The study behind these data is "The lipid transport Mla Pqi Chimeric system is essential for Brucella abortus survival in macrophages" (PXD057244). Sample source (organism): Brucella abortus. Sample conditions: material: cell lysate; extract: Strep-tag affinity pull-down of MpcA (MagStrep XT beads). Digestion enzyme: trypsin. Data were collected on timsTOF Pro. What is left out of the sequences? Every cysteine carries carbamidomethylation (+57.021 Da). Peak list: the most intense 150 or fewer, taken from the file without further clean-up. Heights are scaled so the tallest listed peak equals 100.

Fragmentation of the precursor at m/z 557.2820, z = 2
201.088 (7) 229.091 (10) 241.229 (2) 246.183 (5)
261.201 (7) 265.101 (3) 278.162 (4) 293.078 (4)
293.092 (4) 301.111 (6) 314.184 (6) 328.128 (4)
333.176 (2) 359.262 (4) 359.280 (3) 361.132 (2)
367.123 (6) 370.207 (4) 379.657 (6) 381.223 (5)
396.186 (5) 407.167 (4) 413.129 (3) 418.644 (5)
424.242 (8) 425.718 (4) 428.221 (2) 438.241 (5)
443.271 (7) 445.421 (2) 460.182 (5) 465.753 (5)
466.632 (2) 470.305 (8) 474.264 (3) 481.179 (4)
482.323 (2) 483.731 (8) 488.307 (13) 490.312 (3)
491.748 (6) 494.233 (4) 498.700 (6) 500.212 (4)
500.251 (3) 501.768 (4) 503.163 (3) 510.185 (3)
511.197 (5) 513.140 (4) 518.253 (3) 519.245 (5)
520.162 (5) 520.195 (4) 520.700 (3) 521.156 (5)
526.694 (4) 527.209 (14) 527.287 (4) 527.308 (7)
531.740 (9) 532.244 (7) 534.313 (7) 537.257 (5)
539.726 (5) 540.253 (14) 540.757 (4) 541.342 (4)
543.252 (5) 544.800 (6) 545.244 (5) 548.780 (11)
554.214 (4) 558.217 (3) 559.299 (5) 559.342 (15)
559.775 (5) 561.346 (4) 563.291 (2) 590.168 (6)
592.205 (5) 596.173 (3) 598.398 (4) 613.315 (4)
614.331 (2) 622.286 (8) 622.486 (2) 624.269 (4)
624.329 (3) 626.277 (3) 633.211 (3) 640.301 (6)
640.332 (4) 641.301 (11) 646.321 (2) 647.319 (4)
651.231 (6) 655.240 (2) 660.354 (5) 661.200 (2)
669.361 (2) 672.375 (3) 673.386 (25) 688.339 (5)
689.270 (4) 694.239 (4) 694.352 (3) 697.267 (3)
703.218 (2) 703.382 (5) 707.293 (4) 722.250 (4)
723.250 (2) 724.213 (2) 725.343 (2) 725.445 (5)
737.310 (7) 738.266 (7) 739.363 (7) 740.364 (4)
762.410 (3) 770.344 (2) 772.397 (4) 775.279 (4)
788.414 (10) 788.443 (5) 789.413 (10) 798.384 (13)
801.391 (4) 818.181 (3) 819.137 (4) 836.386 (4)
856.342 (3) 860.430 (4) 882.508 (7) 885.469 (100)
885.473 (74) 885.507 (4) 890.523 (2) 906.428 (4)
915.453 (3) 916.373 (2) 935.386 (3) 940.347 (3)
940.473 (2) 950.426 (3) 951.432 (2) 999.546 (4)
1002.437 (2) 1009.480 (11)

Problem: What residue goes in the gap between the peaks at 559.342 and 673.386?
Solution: That is a gap of 114.044, so it matches asparagine (N) (residue mass 114.043).

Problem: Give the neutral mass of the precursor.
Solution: Computed: 1112.549 Da. Method: (m/z − 1.00728) × 2.

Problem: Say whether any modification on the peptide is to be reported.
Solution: No, none.

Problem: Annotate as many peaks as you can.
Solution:
246.18 y2 +VK
359.26 y3 +L
488.31 y4 +E
559.34 y5 +A
673.39 y6 +N
788.41 y7 +D
885.47 y8 +P
500.25 y9^2+ +N
229.09 b2 +NN
470.31 y4-H2O
541.34 y5-H2O
491.75 y9-NH3^2+
738.27 b7-NH3
950.43 b9-NH3
301.11 internal DNA
527.21 internal PDNAE
951.43 b9-NH3 13C

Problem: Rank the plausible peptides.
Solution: NNPDNAELVK
P(correct): 0.99

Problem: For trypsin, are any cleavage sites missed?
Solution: It has none.